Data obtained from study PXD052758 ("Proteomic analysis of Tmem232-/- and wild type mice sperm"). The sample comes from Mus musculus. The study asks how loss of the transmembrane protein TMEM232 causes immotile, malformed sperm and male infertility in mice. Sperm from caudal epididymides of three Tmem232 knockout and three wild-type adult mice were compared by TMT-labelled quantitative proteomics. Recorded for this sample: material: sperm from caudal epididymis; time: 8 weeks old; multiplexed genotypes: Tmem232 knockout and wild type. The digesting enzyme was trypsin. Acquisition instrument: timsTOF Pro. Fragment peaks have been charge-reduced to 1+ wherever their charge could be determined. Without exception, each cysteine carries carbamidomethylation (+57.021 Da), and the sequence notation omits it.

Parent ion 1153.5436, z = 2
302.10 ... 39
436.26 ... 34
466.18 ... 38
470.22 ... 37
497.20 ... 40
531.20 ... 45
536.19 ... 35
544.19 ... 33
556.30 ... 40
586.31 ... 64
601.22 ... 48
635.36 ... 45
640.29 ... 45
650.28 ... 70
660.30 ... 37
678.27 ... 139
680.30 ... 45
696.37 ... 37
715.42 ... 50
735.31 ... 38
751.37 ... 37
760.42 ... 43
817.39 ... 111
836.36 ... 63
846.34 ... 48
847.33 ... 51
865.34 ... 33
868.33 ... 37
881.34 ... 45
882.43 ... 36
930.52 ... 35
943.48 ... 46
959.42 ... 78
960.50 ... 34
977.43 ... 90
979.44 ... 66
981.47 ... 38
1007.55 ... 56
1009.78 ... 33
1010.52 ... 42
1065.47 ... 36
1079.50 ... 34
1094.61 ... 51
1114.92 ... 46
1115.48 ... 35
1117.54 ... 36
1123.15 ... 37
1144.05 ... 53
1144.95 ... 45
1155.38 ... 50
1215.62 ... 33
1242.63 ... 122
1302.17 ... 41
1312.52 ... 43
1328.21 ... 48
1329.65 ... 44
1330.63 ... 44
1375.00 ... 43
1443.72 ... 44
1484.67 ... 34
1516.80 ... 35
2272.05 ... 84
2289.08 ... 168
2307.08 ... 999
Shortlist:
* EGDTQFWLSSGPALSGSWQPR [0.90]
PTMs: none; Chemical formula: C103H148N28O33; Calculated mass: 2305.0764 Da; Error: -1.6 ppm; Bonds covered: 7 of 20; Taxon: Mus musculus; Order not shown by the fragments: E1-D3, T4-Q5, W7-L8, S10-L14, S15-S17, W18-R21
Annotation:
302.10 ... 39 = b3
436.26 ... 34 = unknown
466.18 ... 38 = unknown
470.22 ... 37 = unknown
497.20 ... 40 = unknown
531.20 ... 45 = b5
536.19 ... 35 = unknown
544.19 ... 33 = unknown
556.30 ... 40 = unknown
586.31 ... 64 = y4
601.22 ... 48 = unknown
635.36 ... 45 = unknown
640.29 ... 45 = unknown
650.28 ... 70 = unknown
660.30 ... 37 = unknown
678.27 ... 139 = b6
680.30 ... 45 = unknown
696.37 ... 37 = unknown
715.42 ... 50 = unknown
735.31 ... 38 = unknown
751.37 ... 37 = unknown
760.42 ... 43 = unknown
817.39 ... 111 = y7
836.36 ... 63 = unknown
846.34 ... 48 = b7-H2O
847.33 ... 51 = b7-NH3
865.34 ... 33 = unknown
868.33 ... 37 = unknown
881.34 ... 45 = unknown
882.43 ... 36 = unknown
930.52 ... 35 = unknown
943.48 ... 46 = y17-H2O++
959.42 ... 78 = b8-H2O
960.50 ... 34 = unknown
977.43 ... 90 = b8
979.44 ... 66 = unknown
981.47 ... 38 = unknown
1007.55 ... 56 = unknown
1009.78 ... 33 = unknown
1010.52 ... 42 = unknown
1065.47 ... 36 = unknown
1079.50 ... 34 = unknown
1094.61 ... 51 = unknown
1114.92 ... 46 = unknown
1115.48 ... 35 = unknown
1117.54 ... 36 = unknown
1123.15 ... 37 = unknown
1144.05 ... 53 = unknown
1144.95 ... 45 = unknown
1155.38 ... 50 = unknown
1215.62 ... 33 = unknown
1242.63 ... 122 = y12
1302.17 ... 41 = unknown
1312.52 ... 43 = unknown
1328.21 ... 48 = unknown
1329.65 ... 44 = y13
1330.63 ... 44 = unknown
1375.00 ... 43 = unknown
1443.72 ... 44 = unknown
1484.67 ... 34 = unknown
1516.80 ... 35 = unknown
2272.05 ... 84 = unknown
2289.08 ... 168 = unknown
2307.08 ... 999 = unknown